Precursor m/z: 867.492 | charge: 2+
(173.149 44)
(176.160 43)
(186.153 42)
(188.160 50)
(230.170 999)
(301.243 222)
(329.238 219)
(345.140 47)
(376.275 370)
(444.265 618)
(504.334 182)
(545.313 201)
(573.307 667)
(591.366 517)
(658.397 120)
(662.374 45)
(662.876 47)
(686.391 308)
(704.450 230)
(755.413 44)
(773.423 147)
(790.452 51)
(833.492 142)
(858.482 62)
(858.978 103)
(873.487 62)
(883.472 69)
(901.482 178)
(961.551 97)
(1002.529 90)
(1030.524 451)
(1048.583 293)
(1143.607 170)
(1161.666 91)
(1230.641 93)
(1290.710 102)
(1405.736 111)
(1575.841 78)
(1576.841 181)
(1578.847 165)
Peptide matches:
1. [TMT6plex]-VDEISQEISQK[TMT6plex]: 99%
Mods: a TMT 6/10/11-plex tag on the N-terminus and a TMT 6/10/11-plex tag on K11
Elemental formula: C69[13C]8H130N16[15N]2O26
Share of listed intensity explained: 90%
Bonds covered: 10 of 10
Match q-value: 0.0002
Protein match: Titin (sls, Q9I7U4)
Residues: 6410-6420
Residues whose order the peaks leave open: none
Peak assignments: 376.275 y1, 504.334 y2, 591.366 y3, 704.450 y4, 833.492 y5, 961.551 y6, 1048.583 y7, 1161.666 y8, 1290.710 y9, 1405.736 y10, 329.238 b1, 444.265 b2, 573.307 b3, 686.391 b4, 773.423 b5, 901.482 b6, 1030.524 b7, 1143.607 b8, 1230.641 b9, 755.413 b5-H2O, 883.472 b6-H2O, 301.243 a1, 545.313 a3, 658.397 a4, 873.487 a6, 1002.529 a7, 858.482 precursor-H2O^2, 858.978 precursor-NH3^2, 345.140 int(SQE), 230.170 cleaved tag

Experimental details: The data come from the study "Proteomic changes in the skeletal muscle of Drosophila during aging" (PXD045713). The sample was obtained from Drosophila melanogaster. Peptides were generated by digestion with trypsin. MS/MS on Orbitrap Fusion, fragmentation by HCD.